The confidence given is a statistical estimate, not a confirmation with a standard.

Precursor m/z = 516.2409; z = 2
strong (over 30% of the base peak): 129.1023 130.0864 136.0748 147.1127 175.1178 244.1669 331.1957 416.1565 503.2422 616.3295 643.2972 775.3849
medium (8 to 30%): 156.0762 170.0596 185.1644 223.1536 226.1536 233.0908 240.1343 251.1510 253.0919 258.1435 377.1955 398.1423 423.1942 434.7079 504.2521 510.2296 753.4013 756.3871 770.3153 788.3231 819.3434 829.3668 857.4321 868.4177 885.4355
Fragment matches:
| m/z | ion |
|---|---|
| 129.10 | y(1)-H2O |
| 244.17 | y(2) |
| 416.16 | b(3) |
| 616.33 | y(6) |
| 136.07 | Imm-Y |
| 503.24 | y(5) |
| 147.11 | y(1) |
| 331.20 | y(3) |
| 130.09 | y(1)-NH3 |
| 253.09 | internal DH |
| 377.20 | y(7)++ |
| 753.40 | y(7) |
| 251.15 | internal HL |
| 226.15 | y(2)-H2O |
| 398.14 | b(3)-H2O |
| 868.42 | y(8) |
| 788.32 | b(7) |
| 223.15 | internal HL-CO |
| 770.32 | b(7)-H2O |
| 434.71 | y(8)++ |
First choice: YDHLGDSPK (0.99)
PTMs: none
Molecular formula: C45H66N12O16
Theoretical neutral mass: 1030.4720 Da
Mass error: -4.6 ppm
Explained intensity: 72%
Bond coverage: 7 of 8
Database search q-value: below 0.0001
Protein match: NADH-ubiquinone oxidoreductase 75 kDa subunit, mitochondrial (Ndufs1, Q66HF1)
Location: 442-450
Stretches of unproven order: G5-D6

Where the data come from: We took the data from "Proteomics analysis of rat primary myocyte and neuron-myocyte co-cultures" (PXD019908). Taxonomy: Rattus norvegicus. Enzymatic digestion was performed using trypsin. Instrument = Q Exactive.